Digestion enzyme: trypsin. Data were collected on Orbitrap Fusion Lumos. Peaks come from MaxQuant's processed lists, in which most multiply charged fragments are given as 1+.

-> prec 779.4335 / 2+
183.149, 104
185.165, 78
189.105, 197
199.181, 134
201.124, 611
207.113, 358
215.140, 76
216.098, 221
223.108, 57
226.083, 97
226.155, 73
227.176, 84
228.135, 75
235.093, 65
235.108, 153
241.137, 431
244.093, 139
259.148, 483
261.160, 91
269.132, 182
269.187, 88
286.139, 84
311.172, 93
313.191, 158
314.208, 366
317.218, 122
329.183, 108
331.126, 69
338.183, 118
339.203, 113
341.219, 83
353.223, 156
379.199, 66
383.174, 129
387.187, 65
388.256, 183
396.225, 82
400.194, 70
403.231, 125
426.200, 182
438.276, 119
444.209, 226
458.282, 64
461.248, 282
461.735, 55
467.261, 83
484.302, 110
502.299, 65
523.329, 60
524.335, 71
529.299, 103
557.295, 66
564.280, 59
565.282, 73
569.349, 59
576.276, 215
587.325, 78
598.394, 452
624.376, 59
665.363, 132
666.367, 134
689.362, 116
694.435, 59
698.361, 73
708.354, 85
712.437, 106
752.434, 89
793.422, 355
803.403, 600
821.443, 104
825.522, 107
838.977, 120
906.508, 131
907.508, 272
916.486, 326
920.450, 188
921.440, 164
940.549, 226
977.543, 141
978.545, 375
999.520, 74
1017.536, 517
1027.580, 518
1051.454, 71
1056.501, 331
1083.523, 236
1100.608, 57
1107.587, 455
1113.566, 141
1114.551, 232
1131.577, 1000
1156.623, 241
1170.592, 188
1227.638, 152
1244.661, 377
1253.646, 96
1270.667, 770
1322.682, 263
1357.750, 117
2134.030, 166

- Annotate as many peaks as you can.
  461.248 → y4
576.276 → y5
689.362 → y6
803.403 → y7
916.486 → y8
1017.536 → y9
1131.577 → y10
1244.661 → y11
1357.750 → y12
201.124 → b2
314.208 → b3
999.520 → y9-18
1113.566 → y10-18
1114.551 → y10-17
1227.638 → y11-17
523.329 → b5-18
624.376 → b6-18
311.172 → internal-LNT-18
329.183 → internal-LNT
331.126 → internal-DNT
341.219 → internal-LLN
444.209 → internal-IDNT

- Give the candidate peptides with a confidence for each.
  #1 SLLLNTLNIDNTAR (99%)

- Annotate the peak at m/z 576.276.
  m/z 576.276 is assigned as y5, that is, the last 5 residues (DNTAR), charge 1+.